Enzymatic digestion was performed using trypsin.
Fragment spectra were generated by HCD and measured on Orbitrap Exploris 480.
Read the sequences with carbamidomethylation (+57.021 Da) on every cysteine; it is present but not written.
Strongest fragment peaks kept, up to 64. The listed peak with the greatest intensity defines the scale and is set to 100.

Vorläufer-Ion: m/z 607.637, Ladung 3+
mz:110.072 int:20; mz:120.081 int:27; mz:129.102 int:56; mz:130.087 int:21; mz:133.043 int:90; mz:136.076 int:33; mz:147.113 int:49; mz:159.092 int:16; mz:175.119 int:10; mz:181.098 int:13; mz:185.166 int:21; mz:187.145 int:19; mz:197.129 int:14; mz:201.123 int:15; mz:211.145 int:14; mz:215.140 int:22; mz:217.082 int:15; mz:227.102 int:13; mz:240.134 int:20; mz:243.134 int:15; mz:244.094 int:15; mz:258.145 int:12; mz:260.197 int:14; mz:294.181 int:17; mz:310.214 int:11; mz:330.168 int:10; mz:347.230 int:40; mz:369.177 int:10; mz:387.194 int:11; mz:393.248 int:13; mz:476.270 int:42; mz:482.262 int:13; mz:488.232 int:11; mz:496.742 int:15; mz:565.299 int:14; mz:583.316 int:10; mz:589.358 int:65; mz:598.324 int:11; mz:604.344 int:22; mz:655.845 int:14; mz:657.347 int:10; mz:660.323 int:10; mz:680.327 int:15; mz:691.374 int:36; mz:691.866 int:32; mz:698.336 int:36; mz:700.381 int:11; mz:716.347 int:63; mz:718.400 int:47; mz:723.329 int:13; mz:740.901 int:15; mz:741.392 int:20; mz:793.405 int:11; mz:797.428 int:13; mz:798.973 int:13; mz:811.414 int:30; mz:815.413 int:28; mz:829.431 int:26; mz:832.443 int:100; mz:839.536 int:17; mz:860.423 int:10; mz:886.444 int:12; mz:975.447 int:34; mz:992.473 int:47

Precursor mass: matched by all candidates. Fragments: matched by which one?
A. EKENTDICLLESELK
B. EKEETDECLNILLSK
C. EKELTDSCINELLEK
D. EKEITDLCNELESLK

EKEITDLCNELESLK, choice D.

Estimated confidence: firm, 99%
Fragment matches:
147.113 y1 +K
260.197 y2 +L
347.230 y3 +S
476.270 y4 +E
589.358 y5 +L
718.400 y6 +E
832.443 y7 +N
992.473 y8 +C
496.742 y8(2+)
258.145 b2 +EK
716.347 b6
829.431 b7 +L
129.102 y1-H2O
130.087 y1-NH3
700.381 y6-H2O
815.413 y7-NH3
975.447 y8-NH3
488.232 y8-NH3(2+)
240.134 b2-H2O
369.177 b3-H2O
482.262 b4-H2O
583.316 b5-H2O
698.336 b6-H2O
811.414 b7-H2O
187.145 internal-IT-CO
197.129 internal-IT-H2O
201.123 internal-SL
215.140 internal-IT
217.082 internal-TD
243.134 internal-EI
244.094 internal-NE
330.168 internal-ITD
133.043 immonium C(cam)